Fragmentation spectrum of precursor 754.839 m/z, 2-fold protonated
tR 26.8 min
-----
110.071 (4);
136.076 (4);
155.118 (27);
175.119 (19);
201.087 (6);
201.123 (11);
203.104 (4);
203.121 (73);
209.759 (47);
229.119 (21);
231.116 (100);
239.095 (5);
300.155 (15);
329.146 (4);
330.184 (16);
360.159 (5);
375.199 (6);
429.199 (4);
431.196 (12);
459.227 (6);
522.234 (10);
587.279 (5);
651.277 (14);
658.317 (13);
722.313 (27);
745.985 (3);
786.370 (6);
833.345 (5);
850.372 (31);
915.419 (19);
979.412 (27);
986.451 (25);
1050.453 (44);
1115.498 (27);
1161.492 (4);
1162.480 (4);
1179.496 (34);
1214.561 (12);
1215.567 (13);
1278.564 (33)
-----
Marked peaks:
175.119	y_1 +R
375.199	y_3 +AE
522.234	y_4 +M[Oxidation]
651.277	y_5 +E
722.313	y_6 +A
850.372	y_7 +Q
979.412	y_8 +E
1050.453	y_9 +A
1179.496	y_10 +E
1278.564	y_11 +V
231.116	b_2 +VM
330.184	b_3 +V
459.227	b_4 +E
587.279	y_5-64
658.317	y_6-64
786.370	y_7-64
833.345	y_7-17
915.419	y_8-64
986.451	y_9-64
1115.498	y_10-64
1161.492	y_10-18
1214.561	y_11-64
203.121	a_2
201.087	int(EA)
201.123	int(VE-28)
229.119	int(VE)
300.155	int(VEA)
329.146	int(AEQ)
360.159	int(MVE)
429.199	int(VEAE)
431.196	int(MVEA)
1215.567	y_11-64 13C
Peptide call: VMVEAEQAEM[Oxidation]AER
Estimated probability: 99%
Modifications: oxidation on M10
Chemical formula: C60H101N17O24S2
Theoretical neutral mass: 1507.6647 Da
Cleavages seen: 10 of 12
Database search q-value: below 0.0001
Protein: Phosphoglucosamine mutase (glmM, Q0K8Y7)
Location: 424-436
Precursor neutral mass: 1507.663 Da

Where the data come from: Sample organism: Cupriavidus necator H16. Sample details: strain: H16 (DSM 428); genome: GCA_000009285.2; material: whole cells; setting: chemostat steady state; medium: minimal medium, ammonium limitation (fructose carbon source); dilution rate: 0.20 per hour. Proteolysis: trypsin. Spectra were acquired by HCD fragmentation; the instrument was Q Exactive HF.